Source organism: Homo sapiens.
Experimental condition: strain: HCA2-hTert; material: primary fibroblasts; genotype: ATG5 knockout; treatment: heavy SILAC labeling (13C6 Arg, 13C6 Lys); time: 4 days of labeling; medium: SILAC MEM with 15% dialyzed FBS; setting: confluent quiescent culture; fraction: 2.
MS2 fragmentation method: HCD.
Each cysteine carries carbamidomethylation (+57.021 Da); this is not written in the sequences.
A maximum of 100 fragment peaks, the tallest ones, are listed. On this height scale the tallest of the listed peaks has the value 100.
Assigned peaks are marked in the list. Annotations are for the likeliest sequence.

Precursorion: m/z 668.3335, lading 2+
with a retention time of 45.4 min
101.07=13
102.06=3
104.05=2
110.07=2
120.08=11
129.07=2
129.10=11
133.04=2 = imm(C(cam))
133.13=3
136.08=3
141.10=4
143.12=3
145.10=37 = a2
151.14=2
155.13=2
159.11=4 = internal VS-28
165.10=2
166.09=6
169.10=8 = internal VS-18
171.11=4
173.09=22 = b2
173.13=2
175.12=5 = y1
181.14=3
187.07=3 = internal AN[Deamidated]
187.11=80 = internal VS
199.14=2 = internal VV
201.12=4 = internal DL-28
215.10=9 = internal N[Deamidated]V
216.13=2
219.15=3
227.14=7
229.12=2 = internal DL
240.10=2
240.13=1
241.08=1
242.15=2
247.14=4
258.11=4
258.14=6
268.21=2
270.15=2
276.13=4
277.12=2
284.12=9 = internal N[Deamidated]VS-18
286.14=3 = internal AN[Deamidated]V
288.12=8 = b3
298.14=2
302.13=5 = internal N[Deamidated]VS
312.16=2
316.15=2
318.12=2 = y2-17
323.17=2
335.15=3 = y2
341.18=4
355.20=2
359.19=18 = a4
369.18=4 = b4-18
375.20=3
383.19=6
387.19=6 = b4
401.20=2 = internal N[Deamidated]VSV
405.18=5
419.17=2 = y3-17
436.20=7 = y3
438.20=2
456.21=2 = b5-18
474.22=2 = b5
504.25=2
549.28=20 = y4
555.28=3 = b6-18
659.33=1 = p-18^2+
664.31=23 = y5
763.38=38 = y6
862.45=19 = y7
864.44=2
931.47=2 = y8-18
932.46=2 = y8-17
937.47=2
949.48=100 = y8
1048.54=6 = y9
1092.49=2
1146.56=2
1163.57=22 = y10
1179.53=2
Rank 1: TAN[Deamidated]VSVVDLTCR [99%]
Chemical formula: C54H94N16O21S; Precursor error: +1.8 ppm; Share of listed intensity explained: 76%; Bonds covered: 10 of 11; Source protein: Glyceraldehyde-3-phosphate dehydrogenase (GAPDH, P04406); Residues: 237-248; Taxon: Homo sapiens; Precursor neutral mass: 1334.652 Da; Order not fixed by the main ion series: T1-A2